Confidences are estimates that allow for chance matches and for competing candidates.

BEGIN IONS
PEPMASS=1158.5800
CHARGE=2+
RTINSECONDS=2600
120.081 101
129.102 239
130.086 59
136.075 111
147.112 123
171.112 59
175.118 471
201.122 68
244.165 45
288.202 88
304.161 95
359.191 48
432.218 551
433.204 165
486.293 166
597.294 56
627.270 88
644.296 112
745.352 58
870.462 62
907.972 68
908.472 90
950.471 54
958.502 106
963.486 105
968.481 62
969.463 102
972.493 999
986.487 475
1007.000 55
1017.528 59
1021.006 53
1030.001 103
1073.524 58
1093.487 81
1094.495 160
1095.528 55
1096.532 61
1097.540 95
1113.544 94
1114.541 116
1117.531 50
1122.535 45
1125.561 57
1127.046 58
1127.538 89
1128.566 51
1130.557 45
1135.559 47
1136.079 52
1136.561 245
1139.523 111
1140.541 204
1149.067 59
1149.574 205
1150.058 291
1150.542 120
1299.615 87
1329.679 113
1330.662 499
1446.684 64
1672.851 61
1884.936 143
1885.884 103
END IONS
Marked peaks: 175.118 (y1), 304.161 (y2), 432.218 (y3), 644.296 (y5), 745.352 (y6), 986.487 (y8), 1299.615 (y11), 1446.684 (y12), 907.972 (y15^2+), 972.493 (y16^2+), 1030.001 (y17^2+), 1073.524 (y18^2+), 171.112 (b2), 870.462 (b8), 1017.528 (b9), 1330.662 (b12), 1672.851 (b15), 1884.936 (b17), 1007.000 (b18^2+), 627.270 (y5-NH3), 968.481 (y8-H2O), 969.463 (y8-NH3), 963.486 (y16-H2O^2+), 1021.006 (y17-H2O^2+), 1114.541 (y19-NH3^2+), 1149.574 (p-H2O^2+), 1150.058 (p-NH3^2+), 120.081 (immonium F), 908.472 (y15^2+ iso1)
Peptide call: AVSN[Deamidated]EIVRFPTDQLTPDQER
ID confidence: 99%
Modified residues: deamidation on N4 | Calculated monoisotopic mass: 2315.1394 Da | Precursor error: +2.6 ppm | Stretches of unproven order: A1-V2, I6-R8, P10-D12, Q13-L14, P16-D17

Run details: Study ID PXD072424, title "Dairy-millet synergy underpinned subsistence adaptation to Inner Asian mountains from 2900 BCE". Recorded for this sample: organism: Homo sapiens; material: dental calculus; extract: EDTA demineralization, FASP tryptic digest. The peptides result from digestion with trypsin. Spectra were acquired on Q Exactive HF.